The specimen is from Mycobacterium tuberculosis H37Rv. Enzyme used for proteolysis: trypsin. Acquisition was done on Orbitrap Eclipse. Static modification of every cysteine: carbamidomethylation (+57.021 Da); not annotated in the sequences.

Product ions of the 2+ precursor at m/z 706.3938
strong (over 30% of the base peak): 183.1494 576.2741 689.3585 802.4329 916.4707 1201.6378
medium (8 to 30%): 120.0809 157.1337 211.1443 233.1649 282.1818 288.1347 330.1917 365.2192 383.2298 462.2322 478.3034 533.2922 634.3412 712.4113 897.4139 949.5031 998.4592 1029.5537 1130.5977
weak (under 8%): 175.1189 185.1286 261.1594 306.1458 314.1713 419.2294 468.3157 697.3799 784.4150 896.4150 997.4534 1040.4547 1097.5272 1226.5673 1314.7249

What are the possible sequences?
PIATINPATGETVK
Certainty: very high

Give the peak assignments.
m/z 533.29: y5
m/z 634.34: y6
m/z 802.43: y8
m/z 916.47: y9
m/z 1029.55: y10
m/z 1130.60: y11
m/z 1201.64: y12
m/z 1314.72: y13
m/z 211.14: b2
m/z 282.18: b3
m/z 383.23: b4
m/z 784.42: y8-H2O
m/z 365.22: b4-H2O
m/z 478.30: b5-H2O
m/z 183.15: a2
m/z 697.38: p-H2O²⁺
m/z 157.13: internal IA-CO
m/z 185.13: internal IA

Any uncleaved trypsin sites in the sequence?
No site was missed.

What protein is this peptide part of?
Succinate-semialdehyde dehydrogenase [NADP(+)] 1 (gabD1, P9WNX9), residues 2 to 15.

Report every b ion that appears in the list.
b2, b3 and b4.